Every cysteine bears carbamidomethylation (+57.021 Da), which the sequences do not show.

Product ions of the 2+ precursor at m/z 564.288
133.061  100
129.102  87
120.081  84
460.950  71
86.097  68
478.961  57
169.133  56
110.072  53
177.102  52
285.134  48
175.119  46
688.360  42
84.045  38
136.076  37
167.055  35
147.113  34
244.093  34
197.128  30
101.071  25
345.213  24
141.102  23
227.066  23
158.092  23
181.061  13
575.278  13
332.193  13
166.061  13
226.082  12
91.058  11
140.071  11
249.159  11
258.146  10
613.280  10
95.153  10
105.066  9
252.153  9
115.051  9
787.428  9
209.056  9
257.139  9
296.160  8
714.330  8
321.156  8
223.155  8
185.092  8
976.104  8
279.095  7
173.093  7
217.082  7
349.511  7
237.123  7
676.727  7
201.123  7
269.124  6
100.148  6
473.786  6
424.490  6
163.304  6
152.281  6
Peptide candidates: {"DQPVLNEGQK": "99%"}
Mods: none
Molecular formula: C47H78N14O18
Monoisotopic mass: 1126.5619 Da
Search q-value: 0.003
From protein: Putative proline--tRNA ligase YHR020W (YHR020W, P38708)
Location: 661-670
Protein's organism: Saccharomyces cerevisiae
Peptide ends: one end was not made by the enzyme
Residues whose order the peaks leave open: D1-Q2, N6-E7, G8-Q9
Explained peaks: 84.045 imm. E-H2O, 86.097 imm. L/I, 101.071 imm. Q, 129.102 y1-H2O+, 147.113 y1+, 226.082 b2-H2O+, 227.066 b2-NH3+, 244.093 b2+, 258.146 y2-NH3+, 332.193 y3+, 575.278 y5+, 688.360 y6+, 787.428 y7+

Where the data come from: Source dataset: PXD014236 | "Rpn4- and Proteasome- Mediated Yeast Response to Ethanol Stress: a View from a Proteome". Taxon: Saccharomyces cerevisiae. Cells lysed by sonication in ProteaseMAX, reduced, alkylated, trypsin digested, desalted on Oasis HLB. Nano LC C18 (120 min gradient) on Q Exactive HF, DDA top 15. Conditions of this sample: medium: YPD. The protease here was trypsin. The instrument used was Q Exactive HF.